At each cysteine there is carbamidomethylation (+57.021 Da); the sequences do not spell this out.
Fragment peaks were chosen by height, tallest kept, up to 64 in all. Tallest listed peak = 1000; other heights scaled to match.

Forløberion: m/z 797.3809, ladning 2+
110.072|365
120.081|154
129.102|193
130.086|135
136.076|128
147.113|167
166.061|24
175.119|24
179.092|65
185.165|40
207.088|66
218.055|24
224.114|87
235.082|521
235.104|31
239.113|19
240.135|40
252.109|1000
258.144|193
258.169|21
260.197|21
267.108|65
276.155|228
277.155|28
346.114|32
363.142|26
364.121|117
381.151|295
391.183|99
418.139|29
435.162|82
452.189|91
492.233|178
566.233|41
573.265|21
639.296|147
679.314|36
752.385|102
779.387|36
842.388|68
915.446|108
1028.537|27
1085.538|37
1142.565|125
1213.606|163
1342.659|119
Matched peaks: {"b2": 252.109, "b2-NH3": 235.082, "H immonium": 110.072, "b3": 381.151, "y2": 276.155, "y2-H2O": 258.144, "y1-H2O": 129.102, "y4": 492.233, "y1": 147.113, "y11": 1213.606, "F immonium": 120.081, "y5": 639.296, "y1-NH3": 130.086, "Y immonium": 136.076, "y10": 1142.565, "y12": 1342.659, "b3-NH3": 364.121, "y7": 915.446, "y6": 752.385, "y3": 391.183, "b4": 452.189, "a2": 224.114, "b4-NH3": 435.162, "b8": 842.388, "internal HE": 267.108, "b6": 566.233, "y9": 1085.538, "b7": 679.314, "internal IY": 277.155, "y8": 1028.537, "b3-H2O": 363.142, "internal HE-CO": 239.113}
Ranking:
- NHEAGGIYLFTDEK	0.99
Modifications: none; Monoisotopic mass: 1592.7471 Da; Precursor error: +0.1 ppm; Matched intensity: 92%; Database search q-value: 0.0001; Source protein: Putative monooxygenase YdhR (ydhR, P0ACX3); Residues: 47-60; Species: Escherichia coli; Measured neutral mass: 1592.747 Da

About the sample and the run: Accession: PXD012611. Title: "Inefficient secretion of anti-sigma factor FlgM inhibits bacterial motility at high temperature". Derived from Escherichia coli. The proteins were cleaved with trypsin. Mass spectrometer: Q Exactive.